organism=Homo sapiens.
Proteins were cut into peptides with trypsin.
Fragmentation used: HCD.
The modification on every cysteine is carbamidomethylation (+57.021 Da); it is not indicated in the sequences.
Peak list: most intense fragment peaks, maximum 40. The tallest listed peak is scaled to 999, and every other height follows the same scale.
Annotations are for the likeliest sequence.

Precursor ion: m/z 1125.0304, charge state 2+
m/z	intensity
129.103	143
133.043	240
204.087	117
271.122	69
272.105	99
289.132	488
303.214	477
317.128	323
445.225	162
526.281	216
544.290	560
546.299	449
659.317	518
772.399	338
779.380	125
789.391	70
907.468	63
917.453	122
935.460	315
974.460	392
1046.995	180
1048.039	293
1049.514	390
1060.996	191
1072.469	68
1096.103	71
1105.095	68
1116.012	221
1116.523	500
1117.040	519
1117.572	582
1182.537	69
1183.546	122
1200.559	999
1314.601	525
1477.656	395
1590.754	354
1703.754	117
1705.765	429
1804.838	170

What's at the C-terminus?
Lysine (K).

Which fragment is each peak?
a2 at 129.10, imm. C(cam) at 133.04, a3 at 289.13, y2 at 303.21, b3 at 317.13, b4 at 445.23, b5-H2O at 526.28, b5 at 544.29, y4 at 546.30, b6 at 659.32, b7 at 772.40, y6 at 789.39, a8 at 907.47, y7 at 917.45, b8 at 935.46, y8 at 974.46, y17^2 at 1047.00, b9 at 1049.51, precursor-H2O^2 at 1116.01, precursor-NH3^2 at 1116.52, y10-H2O at 1182.54, y10-NH3 at 1183.55, y10 at 1200.56, y11 at 1314.60, y12 at 1477.66, y13 at 1590.75, b15 at 1703.75, y14 at 1705.77, y15 at 1804.84

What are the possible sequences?
1. GVCKVDLYNPEGQQDQDRK - 0.99

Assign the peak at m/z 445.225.
The signal at m/z 445.225 is annotated b4: the first 4 residues (GVCK), charge 1+.

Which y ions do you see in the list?
y2, y4, y6, y7, y8, y10, y11, y12, y13, y14, y15 and y17.